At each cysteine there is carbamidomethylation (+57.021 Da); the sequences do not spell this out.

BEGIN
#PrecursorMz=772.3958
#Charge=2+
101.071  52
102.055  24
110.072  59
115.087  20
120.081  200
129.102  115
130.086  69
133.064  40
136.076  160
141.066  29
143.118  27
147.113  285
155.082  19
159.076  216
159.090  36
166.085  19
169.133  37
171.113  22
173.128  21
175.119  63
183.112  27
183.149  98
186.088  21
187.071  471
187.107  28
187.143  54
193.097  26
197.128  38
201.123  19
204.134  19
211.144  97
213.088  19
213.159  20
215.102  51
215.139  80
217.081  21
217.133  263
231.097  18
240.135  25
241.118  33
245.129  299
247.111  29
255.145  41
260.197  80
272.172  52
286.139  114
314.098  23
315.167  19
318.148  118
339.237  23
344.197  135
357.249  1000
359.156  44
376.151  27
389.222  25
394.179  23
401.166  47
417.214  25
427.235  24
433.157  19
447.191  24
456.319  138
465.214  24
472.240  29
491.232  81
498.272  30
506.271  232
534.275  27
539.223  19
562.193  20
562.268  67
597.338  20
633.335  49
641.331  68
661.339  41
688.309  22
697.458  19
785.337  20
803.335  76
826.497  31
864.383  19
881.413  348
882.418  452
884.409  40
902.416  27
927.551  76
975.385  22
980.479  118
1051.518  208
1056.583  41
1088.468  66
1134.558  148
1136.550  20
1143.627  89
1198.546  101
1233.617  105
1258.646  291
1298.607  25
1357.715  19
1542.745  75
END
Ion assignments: 357.249 y3, 187.071 b2, 1258.646 y11, 147.113 y1, 159.076 a2, 456.319 y4, 129.102 y1-H2O, 286.139 b3, 1143.627 y10, 260.197 y2, 927.551 y8, 130.086 y1-NH3, 1088.468 b10, 101.071 immonium Q, 401.166 b4, 359.156 TEQ internal, 1056.583 y9, 826.497 y7, 472.240 TEQL internal, 102.055 immonium E, 339.237 y3-H2O, 975.385 b9, 1357.715 y12, 697.458 y6, 433.157 DSET internal
Match: DAVDSETEQLVPLK
Estimated confidence: 0.99
Molecular formula: C66H110N16O26 | Calculated mass: 1542.7777 Da | Precursor mass error: -0.4 ppm | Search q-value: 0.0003 | Source protein: Uncharacterized protein wu:fc22b06 (wu:fc22b06, A0AC58IHX6) | Location: 20-33 | Organism: Danio rerio | Residues the ladder does not order: D1-A2

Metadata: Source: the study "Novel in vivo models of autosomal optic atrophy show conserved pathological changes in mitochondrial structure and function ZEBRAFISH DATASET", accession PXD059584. Source species: Danio rerio. 25 larval heads lysed in LYSE buffer with beads and sonication; iST kit (PreOmics) digestion; C18 nano-LC (Ultimate 3000 RSLCnano) on Q Exactive, HCD; MaxQuant label-free quantification. The sample: material: larval heads. For digestion, trypsin was used. Acquired on Q Exactive. Where isotope peaks gave a fragment's charge, it was converted to its singly charged m/z.